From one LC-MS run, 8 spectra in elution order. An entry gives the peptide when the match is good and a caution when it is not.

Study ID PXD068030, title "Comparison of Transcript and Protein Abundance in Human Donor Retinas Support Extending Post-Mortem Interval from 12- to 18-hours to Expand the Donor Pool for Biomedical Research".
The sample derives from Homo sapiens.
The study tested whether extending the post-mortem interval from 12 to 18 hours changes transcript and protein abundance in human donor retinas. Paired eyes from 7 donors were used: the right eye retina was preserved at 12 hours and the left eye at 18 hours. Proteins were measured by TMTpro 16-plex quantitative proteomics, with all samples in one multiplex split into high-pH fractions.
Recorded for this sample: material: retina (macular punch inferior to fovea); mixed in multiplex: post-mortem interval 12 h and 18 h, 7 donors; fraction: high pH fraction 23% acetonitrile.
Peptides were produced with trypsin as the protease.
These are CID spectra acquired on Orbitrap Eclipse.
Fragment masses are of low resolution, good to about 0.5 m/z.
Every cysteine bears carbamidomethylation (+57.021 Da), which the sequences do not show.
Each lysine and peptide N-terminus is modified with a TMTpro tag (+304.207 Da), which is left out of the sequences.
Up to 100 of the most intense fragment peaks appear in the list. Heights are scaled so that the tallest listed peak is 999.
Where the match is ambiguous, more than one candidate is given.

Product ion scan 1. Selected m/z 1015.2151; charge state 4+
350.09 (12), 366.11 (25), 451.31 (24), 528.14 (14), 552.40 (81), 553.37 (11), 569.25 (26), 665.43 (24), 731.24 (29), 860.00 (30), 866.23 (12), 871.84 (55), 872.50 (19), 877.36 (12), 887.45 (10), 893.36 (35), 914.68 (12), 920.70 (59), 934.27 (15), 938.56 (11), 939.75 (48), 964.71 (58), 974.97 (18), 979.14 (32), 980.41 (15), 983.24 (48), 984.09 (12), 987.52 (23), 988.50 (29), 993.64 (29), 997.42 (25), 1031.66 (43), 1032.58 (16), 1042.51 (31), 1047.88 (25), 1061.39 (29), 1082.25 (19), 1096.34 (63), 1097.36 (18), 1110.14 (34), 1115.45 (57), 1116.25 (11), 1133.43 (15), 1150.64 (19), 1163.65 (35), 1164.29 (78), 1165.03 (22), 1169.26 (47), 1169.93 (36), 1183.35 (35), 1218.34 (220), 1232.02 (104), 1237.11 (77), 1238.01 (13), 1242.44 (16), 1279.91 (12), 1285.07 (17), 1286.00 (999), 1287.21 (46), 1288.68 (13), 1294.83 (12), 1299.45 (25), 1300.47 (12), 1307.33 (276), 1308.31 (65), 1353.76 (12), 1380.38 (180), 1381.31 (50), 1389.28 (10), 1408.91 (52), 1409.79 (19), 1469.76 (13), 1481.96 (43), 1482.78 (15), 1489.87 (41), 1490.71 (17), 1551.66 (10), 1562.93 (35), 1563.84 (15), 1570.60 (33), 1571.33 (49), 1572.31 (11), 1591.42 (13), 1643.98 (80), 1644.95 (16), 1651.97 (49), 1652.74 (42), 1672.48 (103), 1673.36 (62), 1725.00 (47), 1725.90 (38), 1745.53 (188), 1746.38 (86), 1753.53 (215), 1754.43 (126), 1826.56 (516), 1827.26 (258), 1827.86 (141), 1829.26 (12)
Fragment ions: no assignments
Peptide matches: unknown

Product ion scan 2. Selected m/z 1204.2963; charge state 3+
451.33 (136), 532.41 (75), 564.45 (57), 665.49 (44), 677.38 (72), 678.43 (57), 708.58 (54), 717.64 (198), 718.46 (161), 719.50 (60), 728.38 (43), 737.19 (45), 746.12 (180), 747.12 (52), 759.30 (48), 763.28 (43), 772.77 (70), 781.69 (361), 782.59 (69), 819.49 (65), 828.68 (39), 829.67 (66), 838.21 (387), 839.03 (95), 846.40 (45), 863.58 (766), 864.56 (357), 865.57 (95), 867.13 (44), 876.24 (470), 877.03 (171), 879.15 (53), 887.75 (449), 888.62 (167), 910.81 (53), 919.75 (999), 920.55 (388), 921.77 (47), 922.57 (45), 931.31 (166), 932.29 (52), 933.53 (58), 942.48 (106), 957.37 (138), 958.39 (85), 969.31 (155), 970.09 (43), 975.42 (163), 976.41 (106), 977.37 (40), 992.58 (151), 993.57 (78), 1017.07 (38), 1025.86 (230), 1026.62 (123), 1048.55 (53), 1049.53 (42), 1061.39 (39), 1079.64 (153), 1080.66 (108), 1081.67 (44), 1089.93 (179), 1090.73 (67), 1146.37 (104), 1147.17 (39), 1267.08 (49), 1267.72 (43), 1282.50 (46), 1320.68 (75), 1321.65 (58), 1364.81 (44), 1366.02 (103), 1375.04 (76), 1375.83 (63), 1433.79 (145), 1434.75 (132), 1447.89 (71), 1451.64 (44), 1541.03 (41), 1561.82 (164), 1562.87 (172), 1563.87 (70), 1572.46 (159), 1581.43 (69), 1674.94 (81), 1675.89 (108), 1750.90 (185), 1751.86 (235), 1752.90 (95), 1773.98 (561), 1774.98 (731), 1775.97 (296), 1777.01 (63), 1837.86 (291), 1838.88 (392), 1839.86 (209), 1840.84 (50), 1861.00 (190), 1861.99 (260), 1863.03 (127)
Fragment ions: 451.33 y1 +K, 564.45 y2 +L, 665.49 y3 +T, 863.58 y5 +PT, 992.58 y6 +E, 1079.64 y7 +S, 1364.81 y10 +GDL, 1750.90 y13 +PEC, 876.24 y13²⁺, 1837.86 y14 +S, 919.75 y14²⁺, 969.31 y15²⁺ +V, 1025.86 y16²⁺ +L, 1089.93 y18²⁺ +GA, 1146.37 y19²⁺ +L, 532.41 b2 +QV, 819.49 b5 +SVT, 933.53 b6 +N, 1048.55 b7 +D, 1320.68 b10 +GSQ, 1433.79 b11 +L, 717.64 b11²⁺, 746.12 b12²⁺ +G, 1561.82 b13 +A, 781.69 b13²⁺, 1674.94 b14 +L, 838.21 b14²⁺, 1773.98 b15 +V, 887.75 b15²⁺, 1861.00 b16 +S, 931.31 b16²⁺, 864.56 y5 iso1, 993.57 y6 iso1, 1049.53 b7 iso1, 1080.66 y7 iso1, 1321.65 b10 iso1, 1434.75 b11 iso1, 1562.87 b13 iso1, 1751.86 y13 iso1, 1774.98 b15 iso1, 1838.88 y14 iso1, 1861.99 b16 iso1
Peptide matches:
#1 QVSVTNDGSQLGALVSPECGDLSEPTTLK (prob. 0.99)

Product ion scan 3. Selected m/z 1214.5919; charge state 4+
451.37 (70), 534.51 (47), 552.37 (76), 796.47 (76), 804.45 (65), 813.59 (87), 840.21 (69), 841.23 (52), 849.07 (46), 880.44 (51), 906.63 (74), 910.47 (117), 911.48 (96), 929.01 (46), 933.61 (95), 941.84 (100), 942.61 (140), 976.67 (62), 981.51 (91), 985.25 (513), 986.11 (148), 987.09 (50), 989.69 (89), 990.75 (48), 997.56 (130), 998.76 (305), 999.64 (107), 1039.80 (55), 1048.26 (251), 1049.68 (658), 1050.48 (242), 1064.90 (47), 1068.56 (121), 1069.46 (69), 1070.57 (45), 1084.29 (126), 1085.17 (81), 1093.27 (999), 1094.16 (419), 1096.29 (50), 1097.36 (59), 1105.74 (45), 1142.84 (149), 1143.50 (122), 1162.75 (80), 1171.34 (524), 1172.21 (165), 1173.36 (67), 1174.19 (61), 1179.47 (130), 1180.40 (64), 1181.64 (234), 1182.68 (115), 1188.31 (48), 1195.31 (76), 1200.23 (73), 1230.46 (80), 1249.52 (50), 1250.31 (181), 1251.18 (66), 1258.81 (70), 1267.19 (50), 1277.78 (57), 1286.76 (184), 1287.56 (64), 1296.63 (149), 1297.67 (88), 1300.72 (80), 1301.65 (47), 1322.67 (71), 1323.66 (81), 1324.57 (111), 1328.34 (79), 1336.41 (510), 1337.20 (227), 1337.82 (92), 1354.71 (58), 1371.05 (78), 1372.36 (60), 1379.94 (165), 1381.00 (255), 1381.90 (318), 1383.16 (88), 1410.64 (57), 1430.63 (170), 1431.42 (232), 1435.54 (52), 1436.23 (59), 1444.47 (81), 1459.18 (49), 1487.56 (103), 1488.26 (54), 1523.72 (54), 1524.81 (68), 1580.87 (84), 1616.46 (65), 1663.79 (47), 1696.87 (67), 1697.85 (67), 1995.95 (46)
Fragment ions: no assignments
Peptide matches: unknown

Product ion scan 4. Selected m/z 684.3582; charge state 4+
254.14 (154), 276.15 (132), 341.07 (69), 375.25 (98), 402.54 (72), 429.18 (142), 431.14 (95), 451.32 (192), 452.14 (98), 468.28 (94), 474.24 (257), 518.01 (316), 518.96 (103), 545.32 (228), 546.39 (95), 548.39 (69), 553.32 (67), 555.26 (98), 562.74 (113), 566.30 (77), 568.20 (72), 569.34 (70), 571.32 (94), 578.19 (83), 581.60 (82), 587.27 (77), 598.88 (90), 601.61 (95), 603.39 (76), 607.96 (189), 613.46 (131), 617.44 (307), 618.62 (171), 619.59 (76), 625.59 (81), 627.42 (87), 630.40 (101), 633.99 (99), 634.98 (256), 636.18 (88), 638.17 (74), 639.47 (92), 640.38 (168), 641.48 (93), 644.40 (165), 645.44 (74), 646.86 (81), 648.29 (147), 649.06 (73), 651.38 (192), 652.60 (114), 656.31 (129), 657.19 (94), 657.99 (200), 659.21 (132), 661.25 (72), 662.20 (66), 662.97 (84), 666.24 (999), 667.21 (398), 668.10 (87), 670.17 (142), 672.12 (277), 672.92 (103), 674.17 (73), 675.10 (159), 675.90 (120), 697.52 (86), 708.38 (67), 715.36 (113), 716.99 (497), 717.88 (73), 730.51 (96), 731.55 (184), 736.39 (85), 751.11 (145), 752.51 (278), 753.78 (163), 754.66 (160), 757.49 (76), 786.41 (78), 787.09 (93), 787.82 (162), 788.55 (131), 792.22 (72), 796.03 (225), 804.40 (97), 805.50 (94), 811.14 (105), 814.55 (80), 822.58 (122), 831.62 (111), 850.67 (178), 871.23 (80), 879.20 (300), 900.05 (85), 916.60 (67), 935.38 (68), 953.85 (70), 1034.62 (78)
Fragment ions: no assignments
Peptide matches: no confident match

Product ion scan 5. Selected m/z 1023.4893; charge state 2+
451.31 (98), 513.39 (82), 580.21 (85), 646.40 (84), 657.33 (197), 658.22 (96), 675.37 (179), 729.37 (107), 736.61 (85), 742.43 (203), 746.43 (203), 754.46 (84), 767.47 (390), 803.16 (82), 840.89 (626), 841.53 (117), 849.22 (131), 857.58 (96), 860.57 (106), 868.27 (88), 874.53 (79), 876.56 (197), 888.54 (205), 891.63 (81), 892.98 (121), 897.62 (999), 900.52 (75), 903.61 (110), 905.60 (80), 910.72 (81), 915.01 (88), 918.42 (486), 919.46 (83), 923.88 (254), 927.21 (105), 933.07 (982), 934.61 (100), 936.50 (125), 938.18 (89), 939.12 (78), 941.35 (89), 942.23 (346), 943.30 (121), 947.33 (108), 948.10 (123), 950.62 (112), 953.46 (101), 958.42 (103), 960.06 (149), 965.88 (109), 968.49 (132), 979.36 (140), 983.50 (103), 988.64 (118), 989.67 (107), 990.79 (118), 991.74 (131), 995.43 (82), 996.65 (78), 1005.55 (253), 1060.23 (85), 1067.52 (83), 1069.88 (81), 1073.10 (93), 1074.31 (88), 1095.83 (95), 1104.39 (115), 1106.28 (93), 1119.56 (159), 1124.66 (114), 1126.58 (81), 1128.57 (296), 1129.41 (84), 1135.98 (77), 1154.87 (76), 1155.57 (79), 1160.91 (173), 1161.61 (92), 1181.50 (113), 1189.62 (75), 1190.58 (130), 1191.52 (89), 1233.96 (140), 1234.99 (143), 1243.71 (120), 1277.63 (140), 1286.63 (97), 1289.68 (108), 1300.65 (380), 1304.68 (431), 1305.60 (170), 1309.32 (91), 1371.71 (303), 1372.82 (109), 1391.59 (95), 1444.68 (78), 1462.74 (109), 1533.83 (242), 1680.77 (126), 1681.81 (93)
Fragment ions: no assignments
Peptide matches: none found

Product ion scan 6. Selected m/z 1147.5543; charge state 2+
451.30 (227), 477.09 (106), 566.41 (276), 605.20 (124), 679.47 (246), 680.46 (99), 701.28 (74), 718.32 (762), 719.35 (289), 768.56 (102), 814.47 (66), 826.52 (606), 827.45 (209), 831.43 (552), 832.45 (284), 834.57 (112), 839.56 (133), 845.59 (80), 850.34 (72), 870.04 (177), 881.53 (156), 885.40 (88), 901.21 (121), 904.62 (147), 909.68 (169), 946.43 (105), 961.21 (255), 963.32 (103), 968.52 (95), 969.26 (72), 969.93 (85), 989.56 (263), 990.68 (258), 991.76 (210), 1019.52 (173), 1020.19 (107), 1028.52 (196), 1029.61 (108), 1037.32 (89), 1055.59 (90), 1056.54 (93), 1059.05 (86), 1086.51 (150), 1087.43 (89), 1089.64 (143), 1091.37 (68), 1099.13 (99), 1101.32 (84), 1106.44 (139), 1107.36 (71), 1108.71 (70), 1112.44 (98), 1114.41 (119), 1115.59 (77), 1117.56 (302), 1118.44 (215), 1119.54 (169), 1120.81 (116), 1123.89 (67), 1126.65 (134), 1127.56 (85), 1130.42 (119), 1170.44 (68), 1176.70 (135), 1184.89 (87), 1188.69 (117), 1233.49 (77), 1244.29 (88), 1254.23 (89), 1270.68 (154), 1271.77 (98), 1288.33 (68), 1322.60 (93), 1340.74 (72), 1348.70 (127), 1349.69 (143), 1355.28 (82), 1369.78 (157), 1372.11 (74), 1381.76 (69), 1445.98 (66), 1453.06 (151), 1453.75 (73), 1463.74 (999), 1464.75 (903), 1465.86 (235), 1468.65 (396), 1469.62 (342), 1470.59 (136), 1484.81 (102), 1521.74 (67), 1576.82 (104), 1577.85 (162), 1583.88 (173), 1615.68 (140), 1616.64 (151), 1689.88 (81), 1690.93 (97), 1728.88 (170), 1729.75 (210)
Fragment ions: no assignments
Peptide matches: unidentified

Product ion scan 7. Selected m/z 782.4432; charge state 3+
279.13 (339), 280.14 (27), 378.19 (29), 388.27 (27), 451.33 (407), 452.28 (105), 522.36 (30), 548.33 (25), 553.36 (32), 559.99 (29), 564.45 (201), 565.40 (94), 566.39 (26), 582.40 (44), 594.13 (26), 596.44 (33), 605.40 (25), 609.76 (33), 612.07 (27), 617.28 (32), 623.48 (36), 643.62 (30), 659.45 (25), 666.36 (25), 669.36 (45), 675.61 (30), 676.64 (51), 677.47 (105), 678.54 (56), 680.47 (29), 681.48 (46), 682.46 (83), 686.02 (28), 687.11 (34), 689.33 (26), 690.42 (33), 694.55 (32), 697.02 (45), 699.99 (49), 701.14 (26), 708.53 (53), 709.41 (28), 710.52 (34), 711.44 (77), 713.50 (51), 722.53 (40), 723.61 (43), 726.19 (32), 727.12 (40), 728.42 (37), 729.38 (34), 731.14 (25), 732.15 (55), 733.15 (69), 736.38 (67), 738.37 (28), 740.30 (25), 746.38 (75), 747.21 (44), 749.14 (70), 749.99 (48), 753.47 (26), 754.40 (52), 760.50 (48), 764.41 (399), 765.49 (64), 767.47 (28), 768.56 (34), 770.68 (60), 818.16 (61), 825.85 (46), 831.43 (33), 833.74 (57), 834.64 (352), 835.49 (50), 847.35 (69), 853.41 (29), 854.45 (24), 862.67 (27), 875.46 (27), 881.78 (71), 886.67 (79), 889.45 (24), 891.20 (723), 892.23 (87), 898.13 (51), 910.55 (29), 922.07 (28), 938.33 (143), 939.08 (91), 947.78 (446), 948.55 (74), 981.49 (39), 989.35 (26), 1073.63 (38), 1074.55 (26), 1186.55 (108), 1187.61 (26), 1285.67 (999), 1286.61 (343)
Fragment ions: no assignments
Peptide matches: no reliable match

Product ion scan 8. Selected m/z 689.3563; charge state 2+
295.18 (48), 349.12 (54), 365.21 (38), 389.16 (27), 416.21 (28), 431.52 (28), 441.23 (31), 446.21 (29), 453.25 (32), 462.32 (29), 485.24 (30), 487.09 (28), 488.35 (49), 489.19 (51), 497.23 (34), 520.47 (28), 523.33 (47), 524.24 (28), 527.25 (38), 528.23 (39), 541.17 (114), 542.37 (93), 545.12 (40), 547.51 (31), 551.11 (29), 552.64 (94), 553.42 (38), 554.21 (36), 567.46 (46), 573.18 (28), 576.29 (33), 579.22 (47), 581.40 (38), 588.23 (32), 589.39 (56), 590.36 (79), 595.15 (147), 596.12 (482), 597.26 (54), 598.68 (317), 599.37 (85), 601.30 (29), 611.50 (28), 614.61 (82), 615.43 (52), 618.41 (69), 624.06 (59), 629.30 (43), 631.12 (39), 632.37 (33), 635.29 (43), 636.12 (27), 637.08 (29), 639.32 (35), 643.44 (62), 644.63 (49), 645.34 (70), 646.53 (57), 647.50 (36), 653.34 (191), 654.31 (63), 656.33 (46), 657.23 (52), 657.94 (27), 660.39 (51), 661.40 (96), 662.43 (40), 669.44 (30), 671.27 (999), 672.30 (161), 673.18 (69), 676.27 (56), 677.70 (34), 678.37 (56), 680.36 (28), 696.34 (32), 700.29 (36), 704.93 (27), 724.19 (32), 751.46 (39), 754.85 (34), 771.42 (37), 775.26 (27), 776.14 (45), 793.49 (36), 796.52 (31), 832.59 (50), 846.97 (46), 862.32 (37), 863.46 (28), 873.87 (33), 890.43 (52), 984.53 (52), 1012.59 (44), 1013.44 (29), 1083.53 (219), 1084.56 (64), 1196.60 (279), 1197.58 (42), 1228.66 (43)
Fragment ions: no assignments
Peptide matches: no confident match